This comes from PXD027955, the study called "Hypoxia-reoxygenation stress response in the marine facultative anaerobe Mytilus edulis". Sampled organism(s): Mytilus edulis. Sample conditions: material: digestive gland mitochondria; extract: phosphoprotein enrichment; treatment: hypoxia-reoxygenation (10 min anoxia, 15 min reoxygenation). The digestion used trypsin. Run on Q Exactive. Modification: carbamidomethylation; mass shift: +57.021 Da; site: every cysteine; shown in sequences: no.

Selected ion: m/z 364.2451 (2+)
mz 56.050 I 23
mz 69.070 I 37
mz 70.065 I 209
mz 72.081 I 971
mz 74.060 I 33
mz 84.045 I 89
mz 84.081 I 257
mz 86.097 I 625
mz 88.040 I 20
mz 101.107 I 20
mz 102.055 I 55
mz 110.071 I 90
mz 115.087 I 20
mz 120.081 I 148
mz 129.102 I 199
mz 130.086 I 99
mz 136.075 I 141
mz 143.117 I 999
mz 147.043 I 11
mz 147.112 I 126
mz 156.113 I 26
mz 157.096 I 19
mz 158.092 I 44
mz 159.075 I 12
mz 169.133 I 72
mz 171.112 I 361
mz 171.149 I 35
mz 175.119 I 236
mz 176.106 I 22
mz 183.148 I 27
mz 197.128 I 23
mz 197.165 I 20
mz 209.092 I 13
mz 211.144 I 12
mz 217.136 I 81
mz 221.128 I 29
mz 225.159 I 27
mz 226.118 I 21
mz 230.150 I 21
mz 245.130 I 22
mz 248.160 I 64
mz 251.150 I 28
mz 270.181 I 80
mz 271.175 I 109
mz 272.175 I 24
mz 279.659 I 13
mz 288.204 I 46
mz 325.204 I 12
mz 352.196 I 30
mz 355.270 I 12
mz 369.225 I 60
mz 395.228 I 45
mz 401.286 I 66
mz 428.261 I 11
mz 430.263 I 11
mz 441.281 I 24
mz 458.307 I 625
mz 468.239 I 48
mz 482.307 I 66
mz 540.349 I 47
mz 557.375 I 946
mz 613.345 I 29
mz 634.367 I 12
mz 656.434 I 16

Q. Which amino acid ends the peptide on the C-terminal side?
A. The residue is arginine (R).

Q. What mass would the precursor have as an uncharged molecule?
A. 726.476 Da, the result of (m/z minus 1.00728) times 2.

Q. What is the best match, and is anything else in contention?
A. AVVGLIR - very strong

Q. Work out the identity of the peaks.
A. 72.081 -> imm(V), 86.097 -> imm(L/I), 129.102 -> internal-VG-CO, 143.117 -> a2, 157.096 -> internal-VG, 158.092 -> y1-NH3, 171.112 -> b2, 175.119 -> y1, 270.181 -> b3, 271.175 -> y2-NH3, 288.204 -> y2, 401.286 -> y3, 441.281 -> y4-NH3, 458.307 -> y4, 540.349 -> y5-NH3, 557.375 -> y5

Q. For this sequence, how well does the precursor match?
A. That is an error of +0.6 ppm, since the calculated m/z is 364.2449.